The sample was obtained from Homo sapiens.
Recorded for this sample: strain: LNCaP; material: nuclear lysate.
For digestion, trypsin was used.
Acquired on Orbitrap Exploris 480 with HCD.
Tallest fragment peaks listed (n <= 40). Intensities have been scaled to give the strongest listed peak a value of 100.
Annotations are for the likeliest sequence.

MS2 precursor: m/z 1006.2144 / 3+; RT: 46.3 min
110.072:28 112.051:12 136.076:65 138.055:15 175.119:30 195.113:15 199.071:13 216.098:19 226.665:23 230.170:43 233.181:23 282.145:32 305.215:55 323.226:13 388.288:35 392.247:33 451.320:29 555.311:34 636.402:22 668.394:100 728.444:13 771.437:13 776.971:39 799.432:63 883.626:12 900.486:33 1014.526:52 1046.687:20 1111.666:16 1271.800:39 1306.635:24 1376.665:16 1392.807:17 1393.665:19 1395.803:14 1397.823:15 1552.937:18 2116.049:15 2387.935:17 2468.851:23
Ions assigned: b3 = 668.39; imm Y = 136.08; b4 = 799.43; intact tag = 305.22; b6 = 1014.53; y5 = 1271.80; y8 2+ = 776.97; b2 = 555.31; b5 = 900.49; b1 = 392.25; internal-PPS = 282.15; y1 = 451.32; b8 = 1306.64; y5 2+ = 636.40; y3 = 1046.69; b9 = 1393.67; internal-TN = 216.10; y8 = 1552.94; internal-PP = 195.11; a4 = 771.44; y7 2+ = 728.44; y2 = 883.63
Plausible peptides:
1. [+304.2071]-SYLMTNYESAPPSPQYK[+304.2071]K[+304.2071]: firm, 99%
Modified residues: a TMTpro tag on the N-terminus, a TMTpro tag on K17 and a TMTpro tag on K18
Elemental formula: C119[13C]21H217N25[15N]6O39S
Calculated monoisotopic mass: 3015.6197 Da
Precursor error: +0.5 ppm
Intensity explained: 67%
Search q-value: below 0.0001
Protein match: Gamma-glutamylcyclotransferase (GGCT, O75223)
Residues: 124-141
Order taken from the database: Y7-E8, P12-S13, P14-Q15